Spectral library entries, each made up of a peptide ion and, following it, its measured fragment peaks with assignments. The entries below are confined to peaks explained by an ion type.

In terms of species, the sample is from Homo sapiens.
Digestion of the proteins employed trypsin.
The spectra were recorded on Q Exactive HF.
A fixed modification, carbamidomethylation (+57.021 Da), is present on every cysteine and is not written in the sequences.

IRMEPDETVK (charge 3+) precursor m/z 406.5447
(102.055 0.37) Imm-E
(104.053 0.39) Imm-M
(129.102 0.81) y1-H2O
(130.086 0.69) y1-NH3
(147.113 0.98) y1
(213.087 0.40) internal-PD
(233.095 0.07) internal-ME-CO
(245.077 0.08) internal-DE
(246.180 0.34) y2
(253.165 1.00) b2-NH3
(256.636 0.21) b4-H2O 2+
(261.090 0.06) internal-ME
(265.640 0.04) b4 2+
(270.192 0.71) b2
(328.114 0.18) internal-DET-H2O
(342.129 0.19) internal-EPD
(344.677 0.20) y6 2+
(346.124 0.09) internal-DET
(347.228 0.23) y3
(373.237 0.18) a3
(399.183 0.05) internal-RME-H2O
(401.233 0.38) b3
(417.190 0.24) internal-RME
(443.177 0.17) internal-PDET
(458.261 0.27) y4-H2O
(476.270 0.33) y4
(502.282 0.52) a4
(512.266 0.08) b4-H2O
(514.246 0.10) internal-RMEP
(530.275 0.90) b4
(543.766 0.05) y9-H2O 2+
(573.283 0.06) y5-H2O
(591.301 0.36) y5
(688.353 0.37) y6
(724.343 0.08) b6-H2O
(742.348 0.10) b6
(799.373 0.05) y7-H2O
Est. probability: 99%

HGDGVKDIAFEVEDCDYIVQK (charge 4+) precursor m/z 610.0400
(101.071 0.05) Imm-Q
(102.055 0.23) Imm-E
(110.071 0.31) Imm-H
(120.081 1.00) Imm-F
(129.102 0.59) y1-H2O
(130.087 0.19) y1-NH3
(133.043 0.07) Imm-C(cam)
(136.076 0.40) Imm-Y
(147.113 0.28) y1
(191.118 0.05) internal-AF-CO
(195.088 0.05) b2
(201.124 0.16) internal-DI-CO
(219.113 0.06) internal-AF
(228.134 0.16) internal-VQ
(229.119 0.06) internal-DI
(257.162 0.23) y2-H2O
(258.144 0.39) y2-NH3
(275.171 0.29) y2
(277.118 0.06) internal-FE
(300.156 0.05) internal-DIA
(355.165 0.06) b7 2+
(374.240 0.39) y3
(392.182 0.10) internal-DYI
(439.125 0.05) internal-CDY
(447.229 0.13) b9 2+
(466.205 0.20) b5
(487.324 0.17) y4
(511.755 0.05) b10-H2O 2+
(520.760 0.07) b10 2+
(554.159 0.05) internal-DCDY
(576.277 0.05) b11-H2O 2+
(585.280 0.22) b11 2+
(594.293 0.05) b6
(634.817 0.05) b12 2+
(650.388 0.28) y5
(756.860 0.05) b14 2+
(765.416 0.18) y6
(893.443 0.05) b9
(925.442 0.06) y7
(1040.473 0.14) y8
Est. probability: 99%

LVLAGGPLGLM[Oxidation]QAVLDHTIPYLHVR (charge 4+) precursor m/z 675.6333
(110.072 0.14) Imm-H
(127.086 0.07) internal-GP-CO
(143.117 0.03) internal-LG-CO
(155.081 0.09) internal-GP
(157.133 0.14) internal-LA-CO
(171.113 0.03) internal-LG
(175.119 0.12) y1
(183.149 0.14) internal-PL-CO
(185.129 0.12) internal-LA
(185.165 0.93) a2
(211.144 0.03) internal-PL
(212.103 0.22) internal-GGP
(213.160 0.72) b2
(268.165 0.03) internal-GPL
(276.102 0.07) internal-M[Oxidation]Q
(283.138 0.06) internal-AGGP
(299.170 0.07) internal-QAV
(325.185 0.06) internal-GGPL
(326.244 0.16) b3
(347.137 0.03) internal-M[Oxidation]QA
(392.727 0.14) y6 2+
(397.280 0.03) b4
(411.245 0.10) y3
(511.322 0.06) b6
(524.325 0.07) y4
(559.309 0.03) y9-H2O 2+
(568.321 0.10) y9 2+
(625.835 0.03) y10 2+
(687.390 0.07) y5
(730.398 0.10) y19 3+
(731.908 0.08) y12 2+
(767.428 0.15) y13 2+
(778.480 0.03) b9
(784.444 1.00) y6
(822.444 0.03) y14-H2O 2+
(822.954 0.14) y14-NH3 2+
(831.453 0.08) y14 2+
(872.974 0.12) y15-CH4SO 2+
(897.533 0.20) y7
(904.972 0.12) y15 2+
(929.516 0.03) y16-CH4SO 2+
(958.027 0.22) y17-CH4SO 2+
(961.510 0.06) y16 2+
(981.017 0.07) y17-H2O 2+
(990.030 0.23) y17 2+
(998.577 0.21) y8
(1046.563 0.09) y18 2+
(1135.637 0.17) y9
(1136.624 0.06) b22-NH3 2+
(1250.661 0.11) y10
(1363.753 0.12) y11
(1462.812 0.06) y12
Est. probability: 99%

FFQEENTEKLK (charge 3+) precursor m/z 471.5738
(101.071 0.06) Imm-Q
(102.055 0.04) Imm-E
(120.081 1.00) Imm-F
(129.102 0.18) y1-H2O
(130.086 0.07) y1-NH3
(147.112 0.10) y1
(242.185 0.01) y2-H2O
(260.195 0.03) y2
(267.149 0.17) a2
(276.134 0.04) internal-FQ
(295.143 0.02) b2
(388.292 0.02) y3
(517.334 0.02) y4
(550.781 0.07) y9-H2O 2+
(551.274 0.06) y9-NH3 2+
(618.379 0.02) y5
(633.320 0.01) y10 2+
(715.397 0.02) y6-NH3
(732.432 0.01) y6
(861.465 0.02) y7
(973.488 0.01) y8-NH3
(990.499 0.06) y8
Est. probability: 99%